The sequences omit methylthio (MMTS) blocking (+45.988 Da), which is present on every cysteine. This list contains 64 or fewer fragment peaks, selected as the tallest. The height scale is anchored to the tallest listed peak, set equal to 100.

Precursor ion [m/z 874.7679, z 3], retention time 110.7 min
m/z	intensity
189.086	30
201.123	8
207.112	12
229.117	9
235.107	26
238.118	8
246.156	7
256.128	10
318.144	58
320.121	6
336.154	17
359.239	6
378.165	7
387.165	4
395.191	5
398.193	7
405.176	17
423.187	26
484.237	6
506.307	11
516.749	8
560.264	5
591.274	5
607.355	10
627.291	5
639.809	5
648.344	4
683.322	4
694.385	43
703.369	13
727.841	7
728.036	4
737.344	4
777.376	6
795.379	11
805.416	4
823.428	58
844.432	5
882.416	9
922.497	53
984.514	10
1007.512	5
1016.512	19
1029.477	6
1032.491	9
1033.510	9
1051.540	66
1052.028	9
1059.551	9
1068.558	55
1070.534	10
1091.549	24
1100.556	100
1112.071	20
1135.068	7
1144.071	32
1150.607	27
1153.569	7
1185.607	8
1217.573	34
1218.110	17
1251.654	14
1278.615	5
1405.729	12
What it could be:
#1 STFSPAPRPEM[Oxidation]PGTVEVESTFLAR - firm
Modifications: oxidation on M11; Molecular formula: C115H180N30O38S; Monoisotopic mass: 2621.2796 Da; Precursor error: +0.9 ppm; Matched intensity: 82%; Backbone bonds with an ion: 17 of 23; Protein match: PHD finger protein 3 (PHF3, Q92576); Residues: 1181-1204; Species: Homo sapiens
Annotated peaks: 189.086 = b2 | 201.123 = int TV | 207.112 = int FS-CO | 229.117 = int VE | 235.107 = int FS | 238.118 = int SPA-H2O | 246.156 = y2 | 256.128 = int SPA | 318.144 = b3-H2O | 336.154 = b3 | 359.239 = y3 | 395.191 = a4 | 405.176 = b4-H2O | 423.187 = b4 | 484.237 = int PGTVE | 506.307 = y4 | 591.274 = b6 | 607.355 = y5 | 627.291 = int PRPEM[Oxidation] | 648.344 = int PAPRPE | 694.385 = y6 | 703.369 = y13++ | 727.841 = b14-H2O++ | 777.376 = b15-H2O++ | 805.416 = y7-H2O | 823.428 = y7 | 844.432 = b8 | 922.497 = y8 | 984.514 = y18-CH4SO++ | 1007.512 = y18-H2O++ | 1016.512 = y18++ | 1051.540 = y9 | 1052.028 = y19++ | 1068.558 = y20-CH4SO++ | 1091.549 = y20-H2O++ | 1100.556 = y20++ | 1112.071 = y21-CH4SO++ | 1135.068 = y21-H2O++ | 1144.071 = y21++ | 1150.607 = y10 | 1251.654 = y11 | 1405.729 = y13

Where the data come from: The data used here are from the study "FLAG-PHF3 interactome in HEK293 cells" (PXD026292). The sample originates from Homo sapiens. Sample details: strain: HEK293T; material: cells (anti-FLAG immunoprecipitate); time: 48 h after transfection. Proteins were cut into peptides with trypsin. Data were collected with HCD fragmentation on Q Exactive.